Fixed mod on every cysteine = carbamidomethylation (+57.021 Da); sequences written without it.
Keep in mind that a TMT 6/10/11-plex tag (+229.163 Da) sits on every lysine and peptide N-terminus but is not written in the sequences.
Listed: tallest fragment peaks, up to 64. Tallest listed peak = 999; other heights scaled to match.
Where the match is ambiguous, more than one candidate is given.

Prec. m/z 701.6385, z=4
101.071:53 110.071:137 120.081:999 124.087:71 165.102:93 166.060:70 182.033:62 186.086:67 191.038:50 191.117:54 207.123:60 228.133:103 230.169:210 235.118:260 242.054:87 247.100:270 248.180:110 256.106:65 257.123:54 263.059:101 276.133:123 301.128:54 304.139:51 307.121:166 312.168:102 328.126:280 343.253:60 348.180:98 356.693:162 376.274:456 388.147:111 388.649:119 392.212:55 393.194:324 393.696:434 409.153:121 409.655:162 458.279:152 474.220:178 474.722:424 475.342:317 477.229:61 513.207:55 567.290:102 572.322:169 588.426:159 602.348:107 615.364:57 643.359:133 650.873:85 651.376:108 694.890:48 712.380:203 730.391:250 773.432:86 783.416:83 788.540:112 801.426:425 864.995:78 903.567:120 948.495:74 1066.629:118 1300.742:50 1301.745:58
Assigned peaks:
| m/z | ion |
|---|---|
| 376.274 | y1 |
| 475.342 | y2 |
| 588.426 | y3 |
| 788.540 | y5 |
| 903.567 | y6 |
| 1066.629 | y7 |
| 602.348 | y8 2+ |
| 1300.742 | y9 |
| 650.873 | y9 2+ |
| 343.253 | b1 |
| 458.279 | b2 |
| 572.322 | b3 |
| 643.359 | b4 |
| 730.391 | b5 |
| 801.426 | b6 |
| 948.495 | b7 |
| 712.380 | b5-H2O |
| 783.416 | b6-H2O |
| 615.364 | a4 |
| 773.432 | a6 |
| 186.086 | int NA |
| 207.123 | int PH-CO |
| 228.133 | int GAV |
| 235.118 | int PH |
| 257.123 | int QGA |
| 276.133 | int FQ |
| 301.128 | int HY |
| 388.147 | int DNAS |
| 513.207 | int PHYD |
| 101.071 | immonium Q |
| 110.071 | immonium H |
| 120.081 | immonium F |
| 230.169 | whole tag |
| 651.376 | y9 2+ 13C |
| 1301.745 | y9 13C |
First choice: LDNASAFQGAVISPHYDSLLVK
Conf.: near certain, 99%
PTMs: only the fixed ones
Elemental formula: C122[13C]8H205N29[15N]2O37
Matched intensity: 59%
Backbone bonds with an ion: 15 of 21
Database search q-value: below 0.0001

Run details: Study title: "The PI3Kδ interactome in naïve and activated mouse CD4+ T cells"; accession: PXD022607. The sample was sourced from Mus musculus. Experimental condition: material: CD4+ T cell blasts; extract: streptavidin affinity purification; mixed: p110δ-AviTag vs control pull-down, unstimulated vs TCR-stimulated. enzyme=trypsin. MS instrument: Q Exactive Plus | fragmentation: HCD.